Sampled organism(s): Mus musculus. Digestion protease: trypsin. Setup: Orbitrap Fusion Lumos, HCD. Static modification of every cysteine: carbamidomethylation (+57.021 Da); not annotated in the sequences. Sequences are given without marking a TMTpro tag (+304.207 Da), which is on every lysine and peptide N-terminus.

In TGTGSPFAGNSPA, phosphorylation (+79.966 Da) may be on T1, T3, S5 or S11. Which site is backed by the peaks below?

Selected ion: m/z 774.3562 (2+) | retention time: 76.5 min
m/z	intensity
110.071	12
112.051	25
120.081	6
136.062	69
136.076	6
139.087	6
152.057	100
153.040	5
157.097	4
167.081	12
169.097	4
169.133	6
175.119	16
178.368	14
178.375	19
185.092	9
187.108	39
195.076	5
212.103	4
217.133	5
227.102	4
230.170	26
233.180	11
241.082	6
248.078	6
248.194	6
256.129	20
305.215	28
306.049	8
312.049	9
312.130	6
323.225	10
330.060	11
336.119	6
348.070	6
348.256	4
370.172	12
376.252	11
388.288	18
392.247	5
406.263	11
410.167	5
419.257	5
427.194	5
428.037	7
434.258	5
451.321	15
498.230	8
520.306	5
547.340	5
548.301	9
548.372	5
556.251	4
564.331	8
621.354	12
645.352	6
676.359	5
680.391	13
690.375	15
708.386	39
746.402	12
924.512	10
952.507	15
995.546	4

The modification lies on S11, hence TGTGSPFAGNS(+79.97)PA. b(5) at 708.386 and b(7) at 952.507: consistent with S11, not with S5. Placement on S11 fits b(4) at 621.354, b(5) at 708.386 and b(7) at 952.507; placement on T3 does not. On the basis of b(4) at 621.354, b(5) at 708.386 and b(7) at 952.507, the site that fits is S11, not T1.

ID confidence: 0.99
Fragment assignments: y(2) 187.108, b(1) 406.263, b(3) 564.331, b(4) 621.354, b(5) 708.386, b(7) 952.507, y(2)-H2O 169.097, y(3)-H3PO4 256.129, y(4)-H3PO4 370.172, y(5)-H3PO4 427.194, y(6)-H3PO4 498.230, b(5)-H2O 690.375, a(5) 680.391, a(7) 924.512, Imm-F 120.081, intact tag 305.215